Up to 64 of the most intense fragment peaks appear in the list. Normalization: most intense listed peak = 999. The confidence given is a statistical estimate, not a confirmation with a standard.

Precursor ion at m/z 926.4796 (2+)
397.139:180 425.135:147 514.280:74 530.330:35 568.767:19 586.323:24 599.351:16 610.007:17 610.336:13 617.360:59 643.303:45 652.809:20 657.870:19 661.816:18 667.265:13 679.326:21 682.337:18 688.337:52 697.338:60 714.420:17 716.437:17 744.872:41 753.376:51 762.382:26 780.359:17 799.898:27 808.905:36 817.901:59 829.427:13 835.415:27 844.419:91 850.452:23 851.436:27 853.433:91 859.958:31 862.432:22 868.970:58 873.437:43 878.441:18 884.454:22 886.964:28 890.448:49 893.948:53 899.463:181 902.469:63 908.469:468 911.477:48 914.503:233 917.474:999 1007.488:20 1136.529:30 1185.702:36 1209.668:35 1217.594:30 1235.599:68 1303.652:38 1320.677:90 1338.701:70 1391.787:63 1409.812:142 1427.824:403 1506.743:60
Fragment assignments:
530.330: y5
617.360: y6 +S
716.437: y7 +V
1185.702: y11
657.870: y12++ +E
1427.824: y13 +I
714.420: y13++
425.135: b3 +D(+23.96)RE
667.265: b5 +IE
780.359: b6 +L
1007.488: b8 +RA
1136.529: b9 +E
568.767: b9++
1235.599: b10 +V
661.816: b11++ +S
697.338: b12++ +A
1506.743: b13 +I
817.901: b14++ +Q
853.433: b15++ +A
599.351: y6-H2O
1409.812: y13-H2O
1217.594: b10-H2O
652.809: b11-H2O++
688.337: b12-H2O++
744.872: b13-H2O++
808.905: b14-H2O++
844.419: b15-H2O++
397.139: a3
917.474: precursor-H2O++
Peptide: DREIELRAEVSAIQAK plus an aluminium ion in place of three protons (+23.958 Da), site not determined
Probability: 0.90
Source protein: Chaperone protein ClpC1, chloroplastic (CLPC1, Q9FI56)
Residues: 538-553
Precursor neutral mass: 1850.945 Da

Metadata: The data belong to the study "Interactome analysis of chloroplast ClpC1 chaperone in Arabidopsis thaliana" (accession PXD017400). Source species: Arabidopsis thaliana. Conditions of this sample: material: rosette leaf, StrepTactin affinity eluate. Cleaved with trypsin. Instrument: Q Exactive.